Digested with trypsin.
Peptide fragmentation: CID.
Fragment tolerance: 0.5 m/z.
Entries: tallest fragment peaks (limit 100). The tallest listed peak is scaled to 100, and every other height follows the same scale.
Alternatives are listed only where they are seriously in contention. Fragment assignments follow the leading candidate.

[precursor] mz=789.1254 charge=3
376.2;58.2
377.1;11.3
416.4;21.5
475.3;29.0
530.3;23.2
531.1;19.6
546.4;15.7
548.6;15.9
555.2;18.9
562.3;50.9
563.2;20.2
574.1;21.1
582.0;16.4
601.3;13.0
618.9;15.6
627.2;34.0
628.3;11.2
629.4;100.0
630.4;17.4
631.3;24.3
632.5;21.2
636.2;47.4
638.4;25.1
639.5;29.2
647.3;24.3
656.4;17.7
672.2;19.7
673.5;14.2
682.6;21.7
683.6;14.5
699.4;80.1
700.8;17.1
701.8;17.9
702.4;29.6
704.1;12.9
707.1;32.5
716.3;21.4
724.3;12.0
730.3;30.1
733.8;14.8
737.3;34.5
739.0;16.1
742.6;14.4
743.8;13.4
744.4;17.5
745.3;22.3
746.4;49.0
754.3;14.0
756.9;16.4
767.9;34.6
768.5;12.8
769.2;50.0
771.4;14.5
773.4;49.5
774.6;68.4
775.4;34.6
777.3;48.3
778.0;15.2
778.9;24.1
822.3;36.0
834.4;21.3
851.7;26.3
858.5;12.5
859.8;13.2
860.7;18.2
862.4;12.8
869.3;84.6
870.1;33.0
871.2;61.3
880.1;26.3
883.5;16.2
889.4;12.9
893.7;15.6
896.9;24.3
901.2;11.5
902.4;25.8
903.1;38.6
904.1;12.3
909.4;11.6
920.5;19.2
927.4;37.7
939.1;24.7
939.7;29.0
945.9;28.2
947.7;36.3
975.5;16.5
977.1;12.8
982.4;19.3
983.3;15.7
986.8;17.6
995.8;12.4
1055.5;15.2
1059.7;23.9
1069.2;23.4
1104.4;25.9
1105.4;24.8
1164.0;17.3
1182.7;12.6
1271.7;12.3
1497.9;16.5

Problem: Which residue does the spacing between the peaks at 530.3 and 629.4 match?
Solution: It works out to 99.1, which fits valine (V) (residue mass 99.1).

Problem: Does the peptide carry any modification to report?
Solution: Yes, the peptide has a TMT 6/10/11-plex tag on the N-terminus and a TMT 6/10/11-plex tag on K18.

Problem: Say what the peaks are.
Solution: 376.2 is y1 +K[TMT6plex] | 475.3 is y2 +V | 562.3 is y3 +S | 699.4 is y4 +H | 1182.7 is y9 | 656.4 is y10^2 +Q | 869.3 is y14^2 | 975.5 is y16^2 +NV | 530.3 is b3 +[TMT6plex]-SVN | 629.4 is b4 +V | 927.4 is b7 +PSN | 1055.5 is b8 +Q | 636.2 is b10^2 +QS | 945.9 is b16^2 | 995.8 is b17^2 +V | 909.4 is b7-18 | 777.3 is y12^2 or b13^2 | 377.1 is y1+i | 563.2 is y3+i | 630.4 is b4+i

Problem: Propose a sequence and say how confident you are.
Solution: [TMT6plex]-SVNVPSNQQSLLGLHSVK[TMT6plex] (99%)

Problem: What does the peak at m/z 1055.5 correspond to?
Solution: Ion: b8. m/z: 1055.5. Corresponds to the first 8 residues (SVNVPSNQ), charge 1+.

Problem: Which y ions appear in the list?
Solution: y1, y2, y3, y4, y9, y10, y14 and y16.

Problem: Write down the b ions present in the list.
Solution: b3, b4, b7, b8, b10, b16 and b17.

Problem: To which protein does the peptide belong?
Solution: E3 ubiquitin-protein ligase MARCHF3 (Marchf3, F8WJC4, Mus musculus), residues 228 to 245.